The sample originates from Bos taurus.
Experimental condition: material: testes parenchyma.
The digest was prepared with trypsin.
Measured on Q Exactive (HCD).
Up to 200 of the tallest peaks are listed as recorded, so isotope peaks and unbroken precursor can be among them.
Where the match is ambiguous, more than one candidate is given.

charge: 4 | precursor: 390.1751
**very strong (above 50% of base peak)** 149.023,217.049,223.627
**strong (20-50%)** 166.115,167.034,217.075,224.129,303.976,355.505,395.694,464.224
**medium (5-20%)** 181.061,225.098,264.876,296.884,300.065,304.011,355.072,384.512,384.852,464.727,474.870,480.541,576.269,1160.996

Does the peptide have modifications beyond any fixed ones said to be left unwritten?
No, none to report.

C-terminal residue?
R (arginine).

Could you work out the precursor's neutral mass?
Result 1556.671 Da; calc: (m/z − 1.00728) × 4.

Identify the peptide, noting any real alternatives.
ENYSHHTQDDRR [confident, 99%]

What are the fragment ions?
y2++ 166.115
y3++ 223.627
y6++ 395.694
y7++ 464.224
y8+++ 355.505
y9++ 576.269
y9+++ 384.512
y3++ iso1 224.129
y7++ iso1 464.727

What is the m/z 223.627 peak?
m/z 223.627 is y3++: the last 3 residues (DRR), charge 2+.

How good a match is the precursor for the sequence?
The calculated value is m/z 390.1752, and the resulting error is -0.2 ppm.

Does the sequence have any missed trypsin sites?
Missed sites: 1, after R11.

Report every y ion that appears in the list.
y2, y3, y6, y7, y8 and y9.